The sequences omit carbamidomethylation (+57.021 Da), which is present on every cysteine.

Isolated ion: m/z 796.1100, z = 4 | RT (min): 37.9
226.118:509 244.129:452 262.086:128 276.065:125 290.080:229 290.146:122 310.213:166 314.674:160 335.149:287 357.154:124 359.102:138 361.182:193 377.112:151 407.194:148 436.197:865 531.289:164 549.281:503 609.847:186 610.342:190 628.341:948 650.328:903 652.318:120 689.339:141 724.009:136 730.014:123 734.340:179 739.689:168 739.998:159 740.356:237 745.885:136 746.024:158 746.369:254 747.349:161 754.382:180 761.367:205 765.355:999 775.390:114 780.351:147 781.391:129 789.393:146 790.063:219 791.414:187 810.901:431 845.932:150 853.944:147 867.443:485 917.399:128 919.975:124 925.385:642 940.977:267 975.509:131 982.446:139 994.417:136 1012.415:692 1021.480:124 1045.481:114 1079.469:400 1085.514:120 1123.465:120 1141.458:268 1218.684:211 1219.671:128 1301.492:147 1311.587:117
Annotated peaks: 226.118 b2-H2O | 244.129 b2 | 262.086 internal-TC | 276.065 internal-CD | 290.080 internal-CE | 310.213 internal-PLV | 335.149 y2 | 359.102 internal-CES-H2O | 377.112 internal-CES | 407.194 b3 | 436.197 y3 | 549.281 y4 | 650.328 y5 | 724.009 b17^3+ | 747.349 y6-H2O | 761.367 b12^2+ | 765.355 y6 | 810.901 b13^2+ | 867.443 b14^2+ | 917.399 b7 | 925.385 y7 | 940.977 b15^2+ | 1012.415 y8 | 1045.481 b8 | 1085.514 b17^2+ | 1141.458 y9 | 1301.492 y10 | 1311.587 b10
Putative peptide: [+43.0058]-TVYCNVHKHEPLVLFCESCDTLTCR (99%)
Elemental formula: C134H209N39O43S4
Theoretical neutral mass: 3180.4249 Da
Bond coverage: 17 of 24
Neutral mass: 3180.411 Da
Stretches of unproven order: T1-V2, C4-H7, H9-E10, P11-L12, C24-R25

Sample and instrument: In terms of species, the sample is from Homo sapiens. Experimental condition: material: lung tissue; clinical group: lung squamous cell carcinoma tumor; method: label-free LC-MS/MS, Q Exactive, basic reversed-phase fractionation; fraction: bRPLC fraction 02. Protein cleavage by trypsin. These are HCD spectra.